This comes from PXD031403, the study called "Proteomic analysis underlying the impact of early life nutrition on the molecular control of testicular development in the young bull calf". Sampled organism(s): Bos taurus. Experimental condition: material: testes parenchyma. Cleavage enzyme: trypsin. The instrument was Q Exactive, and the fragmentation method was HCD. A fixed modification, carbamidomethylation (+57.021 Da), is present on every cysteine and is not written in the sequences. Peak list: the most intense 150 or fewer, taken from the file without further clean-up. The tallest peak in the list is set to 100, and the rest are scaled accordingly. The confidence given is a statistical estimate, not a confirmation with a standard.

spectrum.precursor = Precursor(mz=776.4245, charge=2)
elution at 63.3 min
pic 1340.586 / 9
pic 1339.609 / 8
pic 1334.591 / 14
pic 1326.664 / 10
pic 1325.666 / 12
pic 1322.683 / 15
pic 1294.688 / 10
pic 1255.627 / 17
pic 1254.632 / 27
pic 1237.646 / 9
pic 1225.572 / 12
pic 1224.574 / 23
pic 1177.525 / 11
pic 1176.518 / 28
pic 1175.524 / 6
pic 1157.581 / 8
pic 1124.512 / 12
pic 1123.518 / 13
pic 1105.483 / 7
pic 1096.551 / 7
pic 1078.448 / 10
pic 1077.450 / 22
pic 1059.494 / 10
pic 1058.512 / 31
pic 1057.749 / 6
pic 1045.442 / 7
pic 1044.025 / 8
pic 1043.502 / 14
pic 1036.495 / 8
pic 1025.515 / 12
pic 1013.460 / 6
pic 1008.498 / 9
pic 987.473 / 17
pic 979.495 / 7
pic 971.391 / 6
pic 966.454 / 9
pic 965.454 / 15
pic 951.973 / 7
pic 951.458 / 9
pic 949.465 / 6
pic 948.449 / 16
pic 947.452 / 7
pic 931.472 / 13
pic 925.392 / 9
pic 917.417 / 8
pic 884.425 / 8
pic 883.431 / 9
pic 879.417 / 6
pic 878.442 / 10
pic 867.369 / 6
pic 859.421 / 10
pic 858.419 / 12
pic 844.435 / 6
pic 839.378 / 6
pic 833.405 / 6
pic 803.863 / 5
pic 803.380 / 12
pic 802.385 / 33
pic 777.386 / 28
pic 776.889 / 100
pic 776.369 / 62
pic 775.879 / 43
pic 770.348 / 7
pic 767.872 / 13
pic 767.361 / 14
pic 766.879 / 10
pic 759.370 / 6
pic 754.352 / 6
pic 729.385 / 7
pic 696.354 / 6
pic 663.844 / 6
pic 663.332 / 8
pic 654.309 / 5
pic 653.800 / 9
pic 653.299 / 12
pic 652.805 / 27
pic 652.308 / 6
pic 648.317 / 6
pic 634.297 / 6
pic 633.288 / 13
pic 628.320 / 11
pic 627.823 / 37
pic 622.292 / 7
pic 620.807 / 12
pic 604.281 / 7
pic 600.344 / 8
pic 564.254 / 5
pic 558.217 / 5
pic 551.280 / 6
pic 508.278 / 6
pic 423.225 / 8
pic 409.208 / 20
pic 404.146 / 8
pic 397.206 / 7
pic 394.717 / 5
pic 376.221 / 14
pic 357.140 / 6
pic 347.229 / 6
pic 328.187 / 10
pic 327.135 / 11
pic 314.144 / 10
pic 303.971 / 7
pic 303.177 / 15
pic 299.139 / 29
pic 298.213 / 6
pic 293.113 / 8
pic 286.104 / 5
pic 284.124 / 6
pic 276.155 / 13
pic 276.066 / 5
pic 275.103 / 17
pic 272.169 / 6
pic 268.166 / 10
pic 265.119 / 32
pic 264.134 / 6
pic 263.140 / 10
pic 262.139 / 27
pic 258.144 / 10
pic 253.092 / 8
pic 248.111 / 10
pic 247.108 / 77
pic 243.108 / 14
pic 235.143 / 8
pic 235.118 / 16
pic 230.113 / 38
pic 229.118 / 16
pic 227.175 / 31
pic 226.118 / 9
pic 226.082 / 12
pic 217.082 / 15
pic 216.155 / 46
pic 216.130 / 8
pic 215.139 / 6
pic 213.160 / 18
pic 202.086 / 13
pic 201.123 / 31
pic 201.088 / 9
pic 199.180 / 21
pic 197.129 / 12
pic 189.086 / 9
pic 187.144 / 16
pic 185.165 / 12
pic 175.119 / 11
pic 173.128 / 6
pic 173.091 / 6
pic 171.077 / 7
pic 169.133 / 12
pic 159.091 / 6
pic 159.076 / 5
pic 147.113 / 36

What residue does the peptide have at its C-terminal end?
Asparagine, written N.

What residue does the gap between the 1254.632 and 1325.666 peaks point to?
For a gap of 71.034, the match is alanine (A), with residue mass 71.037.

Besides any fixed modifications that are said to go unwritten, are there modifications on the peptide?
None to report.

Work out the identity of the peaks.
y2 +PN = 230.113, y5 +TRI = 600.344, y6 +E = 729.385, y7 +E = 858.419, y8 +E = 987.473, y9 +A = 1058.512, y10 +V = 1157.581, y11 +P = 1254.632, y11^2+ = 627.823, y12 +A = 1325.666, y12^2+ = 663.332, b2 +LI = 227.175, b3 +A = 298.213, a2 = 199.180, y11^2+ 13C = 628.320, y7 13C = 859.421, y11 13C = 1255.627, y12 13C = 1326.664

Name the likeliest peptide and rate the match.
LIAPVAEEETRIPN
Probability: 0.99

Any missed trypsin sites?
Total missed: 1 (after R11).

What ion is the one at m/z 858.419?
m/z 858.419 corresponds to y7, i.e. the last 7 residues (EETRIPN), charge 1+.